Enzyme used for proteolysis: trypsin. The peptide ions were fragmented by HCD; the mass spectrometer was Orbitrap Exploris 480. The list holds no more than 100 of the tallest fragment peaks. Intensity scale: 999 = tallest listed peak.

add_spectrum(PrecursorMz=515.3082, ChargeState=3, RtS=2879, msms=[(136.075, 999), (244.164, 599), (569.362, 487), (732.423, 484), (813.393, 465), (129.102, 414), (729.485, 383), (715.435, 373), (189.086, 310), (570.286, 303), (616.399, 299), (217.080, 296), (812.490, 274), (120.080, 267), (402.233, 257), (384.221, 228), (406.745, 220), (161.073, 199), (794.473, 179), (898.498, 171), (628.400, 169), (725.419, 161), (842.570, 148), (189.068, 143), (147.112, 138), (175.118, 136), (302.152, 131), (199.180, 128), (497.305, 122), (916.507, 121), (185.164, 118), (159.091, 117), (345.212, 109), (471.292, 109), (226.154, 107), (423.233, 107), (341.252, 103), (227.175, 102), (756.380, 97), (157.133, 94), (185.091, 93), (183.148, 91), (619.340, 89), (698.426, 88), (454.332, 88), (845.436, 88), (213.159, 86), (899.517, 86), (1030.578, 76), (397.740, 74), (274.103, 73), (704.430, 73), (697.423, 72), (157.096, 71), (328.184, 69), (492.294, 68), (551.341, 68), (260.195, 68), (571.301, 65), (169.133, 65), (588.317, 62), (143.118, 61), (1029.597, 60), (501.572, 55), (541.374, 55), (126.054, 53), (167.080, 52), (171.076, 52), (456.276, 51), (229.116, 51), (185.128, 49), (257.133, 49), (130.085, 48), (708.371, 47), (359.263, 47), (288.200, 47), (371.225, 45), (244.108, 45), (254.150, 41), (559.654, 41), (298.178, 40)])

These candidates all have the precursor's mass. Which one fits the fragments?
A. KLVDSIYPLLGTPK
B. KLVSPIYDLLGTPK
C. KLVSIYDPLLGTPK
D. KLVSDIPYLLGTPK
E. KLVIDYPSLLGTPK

Candidate E. Matches among the b and y ions: 9 for A, 8 for B, 10 for C, 8 for D and 14 for E.

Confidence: 0.99
Identified fragments:
m/z 129.102: y1-H2O
m/z 130.085: y1-NH3
m/z 136.075: imm Y
m/z 147.112: y1
m/z 157.096: PS-CO internal
m/z 167.080: PS-H2O internal
m/z 185.091: PS internal
m/z 185.164: LV-CO internal
m/z 199.180: LL-CO internal
m/z 213.159: LV internal
m/z 226.154: y2-H2O
m/z 227.175: LL internal
m/z 229.116: ID internal
m/z 244.164: y2
m/z 328.184: y3-NH3
m/z 341.252: b3
m/z 345.212: y3
m/z 371.225: SLLG internal
m/z 384.221: y4-H2O
m/z 397.740: y8-H2O²⁺
m/z 402.233: y4
m/z 406.745: y8²⁺
m/z 454.332: b4
m/z 497.305: y5-H2O
m/z 569.362: b5
m/z 628.400: y6
m/z 697.423: y7-H2O
m/z 704.430: a6
m/z 715.435: y7
m/z 732.423: b6
m/z 794.473: y8-H2O
m/z 812.490: y8
m/z 898.498: b8-H2O
m/z 916.507: b8
m/z 1029.597: b9